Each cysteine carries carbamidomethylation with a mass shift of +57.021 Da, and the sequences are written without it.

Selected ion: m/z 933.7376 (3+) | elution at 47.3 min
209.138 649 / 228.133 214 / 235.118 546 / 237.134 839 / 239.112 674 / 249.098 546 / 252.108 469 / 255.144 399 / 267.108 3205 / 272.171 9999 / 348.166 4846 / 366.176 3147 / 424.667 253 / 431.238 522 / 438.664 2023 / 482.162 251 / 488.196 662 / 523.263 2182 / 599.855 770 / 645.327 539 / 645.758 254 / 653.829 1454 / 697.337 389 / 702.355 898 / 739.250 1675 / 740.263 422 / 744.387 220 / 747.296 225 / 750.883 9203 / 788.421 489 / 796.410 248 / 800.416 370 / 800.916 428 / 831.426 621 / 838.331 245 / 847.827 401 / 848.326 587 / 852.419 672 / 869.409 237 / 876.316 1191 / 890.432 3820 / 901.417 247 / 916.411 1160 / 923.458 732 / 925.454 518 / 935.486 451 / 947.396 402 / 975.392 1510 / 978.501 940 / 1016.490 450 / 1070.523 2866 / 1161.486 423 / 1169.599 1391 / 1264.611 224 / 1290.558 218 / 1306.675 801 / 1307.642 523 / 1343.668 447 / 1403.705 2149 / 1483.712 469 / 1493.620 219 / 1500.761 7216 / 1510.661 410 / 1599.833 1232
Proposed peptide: HNDDEQHVWESDSNQFSVSK[Carbamyl]DPR (confidence 85%)
Chemical formula: C116H167N37O45 | Calculated monoisotopic mass: 2798.1917 Da | Precursor mass error: -0.3 ppm | Explained intensity: 28% | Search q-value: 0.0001 | Precursor neutral mass: 2798.191 Da | Order taken from the database: H1-N2, E5-Q6, S11-D12, S13-Q15, S19-D21, P22-R23
Assigned peaks:
* 272.171 = y2
* 438.664 = b7^2
* 739.250 = b6
* 975.392 = b8
* 876.316 = b7
* 978.501 = y8
* 488.196 = b8^2
* 831.426 = y7
* 848.326 = a7
* 645.327 = y5
* 1307.642 = y11
* 252.108 = b2
* 1161.486 = b9
* 947.396 = a8
* 255.144 = y2-17
* 645.758 = b10^2
* 482.162 = b4
* 838.331 = b14-18^2
* 744.387 = y6

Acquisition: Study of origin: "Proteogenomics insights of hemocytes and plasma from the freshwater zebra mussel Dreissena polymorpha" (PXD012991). Derived from Dreissena polymorpha. The proteins had been digested by trypsin. What were the spectra measured on? Q Exactive.